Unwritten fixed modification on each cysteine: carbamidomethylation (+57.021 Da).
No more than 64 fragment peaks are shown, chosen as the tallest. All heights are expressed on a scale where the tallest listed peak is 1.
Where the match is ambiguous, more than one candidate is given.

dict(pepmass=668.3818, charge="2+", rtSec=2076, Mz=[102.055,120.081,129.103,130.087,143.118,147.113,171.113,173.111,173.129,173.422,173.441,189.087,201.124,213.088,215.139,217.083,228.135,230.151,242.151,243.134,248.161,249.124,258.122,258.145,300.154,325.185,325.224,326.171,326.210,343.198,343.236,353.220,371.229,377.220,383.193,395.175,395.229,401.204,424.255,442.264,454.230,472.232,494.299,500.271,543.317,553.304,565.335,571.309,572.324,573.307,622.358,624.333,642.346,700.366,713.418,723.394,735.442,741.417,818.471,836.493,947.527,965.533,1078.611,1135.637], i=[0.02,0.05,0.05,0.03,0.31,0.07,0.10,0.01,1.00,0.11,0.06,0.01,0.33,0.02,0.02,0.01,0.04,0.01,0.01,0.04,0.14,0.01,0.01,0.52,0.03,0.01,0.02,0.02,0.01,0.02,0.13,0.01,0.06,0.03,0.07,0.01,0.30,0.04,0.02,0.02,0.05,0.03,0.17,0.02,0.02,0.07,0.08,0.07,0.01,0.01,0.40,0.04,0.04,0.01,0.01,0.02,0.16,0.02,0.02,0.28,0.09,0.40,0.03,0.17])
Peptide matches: {"SLGIETLGAVFTK": "99%"}
Mods: none
Chemical formula: C61H102N14O19
Monoisotopic mass: 1334.7446 Da
Precursor mass error: +3.4 ppm
Bond coverage: 11 of 12
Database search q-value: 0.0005
Neutral mass: 1334.749 Da
Specificity: one end was not made by the enzyme
Order taken from the database: S1-L2
Explained peaks:
102.055  immonium E
120.081  immonium F
129.103  y1-H2O
130.087  y1-NH3
143.118  internal-LG-CO
147.113  y1
171.113  internal-LG
173.129  a2
201.124  b2
215.139  internal-TL
228.135  internal-GAV
230.151  a3
242.151  internal-LGA
243.134  internal-IE
248.161  y2
249.124  internal-FT
258.145  b3
300.154  internal-GIE
343.198  internal-TLGA
343.236  a4
353.220  b4-H2O
371.229  b4
377.220  y3-H2O
395.229  y3
401.204  internal-GIET
494.299  y4
500.271  b5
565.335  y5
622.358  y6
735.442  y7
818.471  y8-H2O
836.493  y8
947.527  y9-H2O
965.533  y9
1078.611  y10
1135.637  y11

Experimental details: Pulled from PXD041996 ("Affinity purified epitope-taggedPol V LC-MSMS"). The sample was obtained from Arabidopsis thaliana. Experimental condition: strain: T87 cell line; material: cultured cells; genotype: stably expressing 3xFLAG-10xHis-NRPE1 and GFP; extract: anti-FLAG affinity purified Pol V complex; medium: JPL3 medium. Proteins were subjected to digestion with trypsin. Instrument used: Q Exactive. Fragmentation used: HCD.